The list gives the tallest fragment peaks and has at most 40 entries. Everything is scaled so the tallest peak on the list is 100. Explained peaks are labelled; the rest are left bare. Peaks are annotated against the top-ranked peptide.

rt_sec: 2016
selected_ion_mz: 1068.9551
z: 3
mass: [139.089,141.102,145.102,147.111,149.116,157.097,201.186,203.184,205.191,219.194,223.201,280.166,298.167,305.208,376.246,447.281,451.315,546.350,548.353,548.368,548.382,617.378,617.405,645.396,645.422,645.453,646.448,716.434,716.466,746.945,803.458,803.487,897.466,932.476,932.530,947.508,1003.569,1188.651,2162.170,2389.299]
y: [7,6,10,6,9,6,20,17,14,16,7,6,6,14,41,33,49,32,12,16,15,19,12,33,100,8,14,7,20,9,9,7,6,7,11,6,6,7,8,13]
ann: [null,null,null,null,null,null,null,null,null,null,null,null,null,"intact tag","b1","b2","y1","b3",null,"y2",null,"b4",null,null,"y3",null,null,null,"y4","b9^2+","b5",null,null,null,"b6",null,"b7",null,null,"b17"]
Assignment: (+304.21)-AAVAWEAGK(+304.21)PLSIEEVEVAPPK(+304.21) selected as M+1, almost certain
Mods: an iTRAQ 8-plex tag on the N-terminus, an iTRAQ 8-plex tag on K9 and an iTRAQ 8-plex tag on K22
Protein: S-(hydroxymethyl)glutathione dehydrogenase (ADH5, A0ABI7ZZ88)
Order taken from the database: G8-K9, P10-E17

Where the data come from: The sample derives from Felis catus. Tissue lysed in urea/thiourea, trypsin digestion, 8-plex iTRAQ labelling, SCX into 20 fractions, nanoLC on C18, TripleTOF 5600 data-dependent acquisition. Experimental condition: time: 7 days post-infection. Proteins were digested with trypsin. MS/MS acquired on TripleTOF 5600.